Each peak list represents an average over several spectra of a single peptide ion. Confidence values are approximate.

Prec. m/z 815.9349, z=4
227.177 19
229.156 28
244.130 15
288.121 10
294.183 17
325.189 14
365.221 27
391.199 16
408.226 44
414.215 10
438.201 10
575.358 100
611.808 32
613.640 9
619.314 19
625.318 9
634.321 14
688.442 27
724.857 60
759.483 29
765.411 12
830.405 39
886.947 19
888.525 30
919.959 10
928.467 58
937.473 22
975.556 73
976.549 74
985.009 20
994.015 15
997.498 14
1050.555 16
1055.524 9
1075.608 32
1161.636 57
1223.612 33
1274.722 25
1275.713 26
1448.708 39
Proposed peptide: YLHTLHTMGPAPEPNLTILWSEALPIAFK
Confidence: 0.99
Next best: none in contention
Modifications: none
Matched intensity: 75%
Order taken from the database: Y1-H3, T4-H6, T7-M8, G9-A11, P12-E13, P14-N15, P25-I26, F28-K29
Identified fragments:
* 294.18 = y2
* 365.22 = y3
* 575.36 = y5
* 688.44 = y6
* 759.48 = y7
* 888.53 = y8
* 975.56 = y9
* 1161.64 = y10
* 1274.72 = y11
* 414.22 = b3
* 765.41 = b6
* 997.50 = b8
* 611.81 = b11 2+
* 1448.71 = b13
* 724.86 = b13 2+
* 830.41 = b15 2+
* 886.95 = b16 2+
* 937.47 = b17 2+
* 625.32 = b17 3+
* 994.02 = b18 2+
* 1050.56 = b19 2+
* 985.01 = b18-H2O 2+
* 227.18 = IL internal
* 288.12 = SEA internal
* 325.19 = PNL internal
* 438.20 = PEPN internal
* 976.55 = y9 M+1
* 1275.71 = y11 M+1

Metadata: The sample was obtained from Escherichia coli. These are HCD spectra.